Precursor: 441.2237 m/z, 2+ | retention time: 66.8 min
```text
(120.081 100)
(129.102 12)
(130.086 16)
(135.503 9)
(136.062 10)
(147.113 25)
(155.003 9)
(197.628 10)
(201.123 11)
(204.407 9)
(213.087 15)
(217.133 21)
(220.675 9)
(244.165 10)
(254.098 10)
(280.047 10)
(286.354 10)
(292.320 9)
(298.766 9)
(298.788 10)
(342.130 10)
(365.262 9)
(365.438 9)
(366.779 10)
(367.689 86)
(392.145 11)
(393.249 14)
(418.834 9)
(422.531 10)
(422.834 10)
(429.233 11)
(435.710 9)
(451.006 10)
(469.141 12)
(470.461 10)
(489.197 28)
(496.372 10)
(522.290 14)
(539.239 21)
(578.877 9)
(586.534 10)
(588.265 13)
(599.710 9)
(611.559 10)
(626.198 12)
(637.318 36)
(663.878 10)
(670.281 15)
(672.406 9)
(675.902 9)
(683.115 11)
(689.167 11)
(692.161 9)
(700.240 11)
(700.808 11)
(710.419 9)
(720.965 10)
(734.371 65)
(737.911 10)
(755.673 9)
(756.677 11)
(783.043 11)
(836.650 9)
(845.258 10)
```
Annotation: [(147.113, "y1 +K"), (393.249, "y3 +FV"), (522.290, "y4 +E"), (637.318, "y5 +D"), (734.371, "y6 +P"), (367.689, "y6++"), (489.197, "b4"), (129.102, "y1-H2O"), (130.086, "y1-NH3"), (217.133, "a2"), (213.087, "int(PD)"), (342.130, "int(PDE)"), (392.145, "int(DEF)"), (588.265, "int(PDEFV)"), (120.081, "imm F")]
Putative IDs:
1. FPDEFVK | very strong, 99%
Modified residues: none
Mass error: -0.3 ppm
Share of listed intensity explained: 48%
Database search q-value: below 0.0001
Residues whose order the peaks leave open: F5-V6

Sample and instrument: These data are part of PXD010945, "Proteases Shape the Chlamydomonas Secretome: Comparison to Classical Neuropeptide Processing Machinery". The specimen is from Chlamydomonas reinhardtii. Digestion of the proteins employed trypsin. Instrument = Orbitrap Fusion.